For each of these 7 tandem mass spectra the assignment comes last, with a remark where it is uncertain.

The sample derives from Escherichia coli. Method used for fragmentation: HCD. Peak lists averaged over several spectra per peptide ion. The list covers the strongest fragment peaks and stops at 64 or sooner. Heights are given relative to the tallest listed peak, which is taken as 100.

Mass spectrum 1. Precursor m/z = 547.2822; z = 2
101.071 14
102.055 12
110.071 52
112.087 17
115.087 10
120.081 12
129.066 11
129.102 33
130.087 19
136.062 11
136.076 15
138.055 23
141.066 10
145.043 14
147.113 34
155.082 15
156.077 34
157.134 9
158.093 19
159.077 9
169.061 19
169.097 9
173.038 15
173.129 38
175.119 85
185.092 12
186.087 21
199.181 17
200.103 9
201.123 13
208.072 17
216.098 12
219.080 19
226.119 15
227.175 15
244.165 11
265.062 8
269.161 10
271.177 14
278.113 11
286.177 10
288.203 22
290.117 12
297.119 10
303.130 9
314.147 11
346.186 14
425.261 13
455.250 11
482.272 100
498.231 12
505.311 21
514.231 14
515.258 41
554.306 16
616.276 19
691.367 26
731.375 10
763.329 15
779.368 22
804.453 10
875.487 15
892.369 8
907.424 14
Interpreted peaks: imm E 102.055; imm H 110.071; imm R-NH3 112.087; b2-CH4SO 155.082; y1-NH3 158.093; y1 175.119; b2 219.080; b3-CH4SO 226.119; y2-NH3 271.177; y2 288.203; b3 290.117; y5 2+ 346.186; y3 425.261; y4 554.306; y5 691.367; y6 804.453; y7 875.487
Plausible peptides: {"AM(ox)AIHEHIR": "high"}
Species: Escherichia coli

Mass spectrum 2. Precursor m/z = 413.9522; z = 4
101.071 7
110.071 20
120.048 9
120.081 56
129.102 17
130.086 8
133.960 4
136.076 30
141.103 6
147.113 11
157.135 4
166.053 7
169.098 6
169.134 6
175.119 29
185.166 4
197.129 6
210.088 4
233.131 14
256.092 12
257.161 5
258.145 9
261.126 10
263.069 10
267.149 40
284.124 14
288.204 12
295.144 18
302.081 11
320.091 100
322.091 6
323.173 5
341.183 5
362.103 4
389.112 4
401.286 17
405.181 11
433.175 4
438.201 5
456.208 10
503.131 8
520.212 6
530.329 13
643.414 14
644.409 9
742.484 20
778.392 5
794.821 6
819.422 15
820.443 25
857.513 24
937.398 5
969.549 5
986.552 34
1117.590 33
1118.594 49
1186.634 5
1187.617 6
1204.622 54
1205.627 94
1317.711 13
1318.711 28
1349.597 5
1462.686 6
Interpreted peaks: y1 175.119; b3-CH4SO 256.092; y2 288.204; b3-H2O 302.081; b3 320.091; y3 401.286; a4 405.181; b4 433.175; b5-CH4SO 456.208; b5 520.212; y4 530.329; y5 643.414; y5 13C 644.409; y6 742.484; y7 857.513; y8 986.552
Plausible peptides: {"GDM(ox)LSM(ox)EDVLEILR": "high"}
Species: Escherichia coli

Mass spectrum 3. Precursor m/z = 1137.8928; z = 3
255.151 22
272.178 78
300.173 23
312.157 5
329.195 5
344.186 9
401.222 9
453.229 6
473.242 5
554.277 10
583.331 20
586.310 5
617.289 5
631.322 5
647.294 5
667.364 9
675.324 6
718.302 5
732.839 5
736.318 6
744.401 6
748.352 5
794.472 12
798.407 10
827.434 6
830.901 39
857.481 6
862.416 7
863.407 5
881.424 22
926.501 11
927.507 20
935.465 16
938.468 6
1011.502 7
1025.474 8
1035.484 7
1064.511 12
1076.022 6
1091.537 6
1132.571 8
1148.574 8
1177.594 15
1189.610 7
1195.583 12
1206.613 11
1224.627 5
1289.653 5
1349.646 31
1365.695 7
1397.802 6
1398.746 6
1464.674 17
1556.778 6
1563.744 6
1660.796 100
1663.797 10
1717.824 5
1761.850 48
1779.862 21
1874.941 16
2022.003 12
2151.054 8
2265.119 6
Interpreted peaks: a2 272.178; b2 300.173; int(PVD) 312.157; b3 401.222; y3 453.229; y4 554.277; y5 667.364; y11 2+ 675.324; y12 2+ 732.839; y6 798.407; y14 2+ 830.901; y15 2+ 881.424; y7 935.465; y17 2+ 1011.502; b9 1035.484; y8 1064.511; y18 2+ 1076.022; y19 2+ 1132.571; b10 1148.574; y9 1177.594; y21 2+ 1224.627; y11 1349.646; y12 1464.674; y27 2+ 1556.778; y13 1563.744; y14 1660.796; y15 1761.850; y16 1874.941; y17 2022.003; y18 2151.054
Plausible peptides: {"WITTDFAEALLEFITPVDGDIEHMLTFMR": "high"}
Species: Escherichia coli

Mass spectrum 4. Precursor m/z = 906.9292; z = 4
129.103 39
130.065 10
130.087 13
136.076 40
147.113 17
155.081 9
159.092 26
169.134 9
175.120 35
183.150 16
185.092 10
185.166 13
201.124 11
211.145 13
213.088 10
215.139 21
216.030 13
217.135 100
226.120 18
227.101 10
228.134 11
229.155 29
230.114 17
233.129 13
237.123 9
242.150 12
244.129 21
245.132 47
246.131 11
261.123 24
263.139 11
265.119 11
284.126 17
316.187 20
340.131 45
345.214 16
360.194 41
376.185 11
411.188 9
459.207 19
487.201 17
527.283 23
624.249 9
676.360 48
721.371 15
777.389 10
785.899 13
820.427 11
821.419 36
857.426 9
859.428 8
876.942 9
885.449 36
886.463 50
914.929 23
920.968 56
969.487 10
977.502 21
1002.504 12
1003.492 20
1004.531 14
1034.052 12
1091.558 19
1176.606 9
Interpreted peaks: imm Y 136.076; imm W 159.092; y1 175.120; a2 237.123; b2 265.119; y14-NH3 2+ 777.389; y14 2+ 785.899; y15 2+ 821.419; y16-NH3 2+ 876.942; y16 2+ 885.449; y17 2+ 920.968; y18 2+ 977.502; y19 2+ 1034.052; y20 2+ 1091.558
Plausible peptides: {"YTFNNKDDSN(deam)GWDLLAQAEAALNNRDQELAAR": "low", "YTFN(deam)NKDDSNGWDLLAQAEAALNNRDQELAAR": "very low", "YTFNN(deam)KDDSNGWDLLAQAEAALNNRDQELAAR": "very low"}
These differ only in where the modification sits.
Species: Escherichia coli

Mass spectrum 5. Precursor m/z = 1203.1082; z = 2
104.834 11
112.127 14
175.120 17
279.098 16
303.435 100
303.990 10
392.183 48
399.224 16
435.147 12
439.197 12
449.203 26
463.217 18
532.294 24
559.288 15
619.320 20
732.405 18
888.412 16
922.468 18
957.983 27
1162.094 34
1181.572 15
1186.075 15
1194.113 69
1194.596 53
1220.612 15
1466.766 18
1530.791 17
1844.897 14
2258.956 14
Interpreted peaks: y1 175.120; b2 279.098; b3 392.183; int(DIVA) 399.224; y4 532.294; y5 619.320; y6 732.405; y16 2+ 922.468; y17 2+ 957.983; precursor-H2O 2+ 1194.113; precursor-NH3 2+ 1194.596; y13 1530.791
Plausible peptides: {"YDIVAPDTPTIC(cam)DLVLSPM(ox)LR": "fairly high"}

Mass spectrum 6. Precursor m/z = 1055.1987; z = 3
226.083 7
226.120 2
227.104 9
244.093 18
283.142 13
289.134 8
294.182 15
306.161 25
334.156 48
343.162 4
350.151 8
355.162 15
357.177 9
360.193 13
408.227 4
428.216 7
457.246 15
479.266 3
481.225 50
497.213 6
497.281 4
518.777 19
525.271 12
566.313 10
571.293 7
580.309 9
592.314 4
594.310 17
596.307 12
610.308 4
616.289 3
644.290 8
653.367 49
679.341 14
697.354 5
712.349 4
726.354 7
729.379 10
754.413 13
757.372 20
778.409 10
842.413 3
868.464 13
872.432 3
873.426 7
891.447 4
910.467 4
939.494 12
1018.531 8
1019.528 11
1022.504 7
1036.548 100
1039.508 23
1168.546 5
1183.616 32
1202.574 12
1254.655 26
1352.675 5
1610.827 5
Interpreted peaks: int(PE) 227.104; int(PAN) 283.142; y2 294.182; a2 306.161; b2 334.156; int(PEQ) 355.162; int(PVY) 360.193; int(FFI) 408.227; int(EQGI) 428.216; y3 457.246; b3 481.225; y9 2+ 518.777; int(PEQGI) 525.271; a4 566.313; int(FFIY) 571.293; int(PANTPV) 580.309; y10 2+ 592.314; b4 594.310; int(PEQGIA) 596.307; y5 653.367; a5 729.379; y6 754.413; b5 757.372; y7 868.464; y8 939.494; y9-H2O 1018.531; y9-NH3 1019.528; y9 1036.548; b9 1168.546; y10 1183.616; y11 1254.655; b11 1352.675
Plausible peptides: {"WFFIYPEQGIATVN(deam)EIAFPANTPVYFK": "high"}
Species: Escherichia coli

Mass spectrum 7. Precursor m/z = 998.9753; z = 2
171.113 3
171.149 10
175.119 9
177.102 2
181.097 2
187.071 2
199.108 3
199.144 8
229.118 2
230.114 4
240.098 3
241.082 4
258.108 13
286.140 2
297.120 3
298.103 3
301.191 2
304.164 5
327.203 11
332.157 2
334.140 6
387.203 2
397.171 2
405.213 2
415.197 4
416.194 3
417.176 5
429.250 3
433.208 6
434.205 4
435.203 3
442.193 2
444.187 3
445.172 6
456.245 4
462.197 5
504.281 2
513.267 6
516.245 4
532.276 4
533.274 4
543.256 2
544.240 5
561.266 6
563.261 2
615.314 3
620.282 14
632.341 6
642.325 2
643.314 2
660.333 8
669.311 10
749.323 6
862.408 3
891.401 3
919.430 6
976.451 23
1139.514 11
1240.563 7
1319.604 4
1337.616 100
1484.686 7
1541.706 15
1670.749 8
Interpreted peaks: int(GL) 171.113; a2 171.149; y1 175.119; int(PT-H2O) 181.097; int(EG) 187.071; int(PT) 199.108; b2 199.144; int(QE-CO) 230.114; int(QE-H2O) 240.098; int(QE) 258.108; y2 304.164; b3 327.203; int(EGF) 334.140; y3 435.203; b4 456.245; int(QEGF) 462.197; b5 513.267; y5 563.261; y6 620.282; a6 632.341; b6-H2O 642.325; b6-NH3 643.314; b6 660.333; y13 2+ 669.311; y7 749.323; y8 862.408; y17-NH3 2+ 891.401; y9 919.430; y10 976.451; y11 1139.514; y12 1240.563; y13-H2O 1319.604; y13 1337.616; y14 1484.686; y15 1541.706; y16 1670.749
Plausible peptides: {"VVQEGFPTYGGLEGGAMER": "high"}
Species: Escherichia coli